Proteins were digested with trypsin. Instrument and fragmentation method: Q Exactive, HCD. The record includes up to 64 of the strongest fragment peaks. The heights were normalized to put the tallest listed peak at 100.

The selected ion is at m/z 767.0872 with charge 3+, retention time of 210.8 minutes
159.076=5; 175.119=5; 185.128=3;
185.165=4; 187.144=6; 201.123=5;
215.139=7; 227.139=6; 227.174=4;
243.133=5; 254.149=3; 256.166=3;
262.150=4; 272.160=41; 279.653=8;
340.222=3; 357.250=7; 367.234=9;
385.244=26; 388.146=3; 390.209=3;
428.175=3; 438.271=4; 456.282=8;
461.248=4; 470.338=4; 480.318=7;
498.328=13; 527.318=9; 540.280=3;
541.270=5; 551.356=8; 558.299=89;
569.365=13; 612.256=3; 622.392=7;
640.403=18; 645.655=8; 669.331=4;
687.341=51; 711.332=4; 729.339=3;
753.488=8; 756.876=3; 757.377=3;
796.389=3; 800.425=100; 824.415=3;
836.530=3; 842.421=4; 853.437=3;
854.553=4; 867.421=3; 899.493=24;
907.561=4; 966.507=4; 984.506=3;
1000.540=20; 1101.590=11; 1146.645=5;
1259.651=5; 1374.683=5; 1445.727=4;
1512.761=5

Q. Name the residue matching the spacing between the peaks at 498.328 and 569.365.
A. That is a gap of 71.037, so it matches alanine (A) (residue mass 71.037).

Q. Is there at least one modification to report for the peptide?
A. No, none.

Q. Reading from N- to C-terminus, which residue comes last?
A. R, that is, arginine.

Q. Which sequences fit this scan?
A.
  SALLLAALTADGTTTVIEPAQSR - firm

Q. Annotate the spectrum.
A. y1 (175.119) | y2 (262.150) | y3 (390.209) | y4 (461.248) | y5 (558.299) | y5++ (279.653) | y6 (687.341) | y7 (800.425) | y8 (899.493) | y9 (1000.540) | y10 (1101.590) | y12 (1259.651) | y13 (1374.683) | y14 (1445.727) | b2 (159.076) | b3 (272.160) | b4 (385.244) | b5 (498.328) | b6 (569.365) | b7 (640.403) | b8 (753.488) | y5-NH3 (541.270) | y6-H2O (669.331) | b3-H2O (254.149) | b4-H2O (367.234) | b5-H2O (480.318) | b6-H2O (551.356) | b7-H2O (622.392) | b9-H2O (836.530) | b10-H2O (907.561) | a4 (357.250) | AL internal (185.128) | LT-CO internal (187.144) | TV internal (201.123) | LT internal (215.139) | LL internal (227.174) | IE internal (243.133) | LAA internal (256.166)

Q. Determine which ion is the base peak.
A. That's y7 at m/z 800.425, in other words the last 7 residues (IEPAQSR), charge 1+.

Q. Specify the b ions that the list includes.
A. b2, b3, b4, b5, b6, b7 and b8.

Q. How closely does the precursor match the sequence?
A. The theoretical m/z is 767.0883, which gives an error of -1.4 ppm.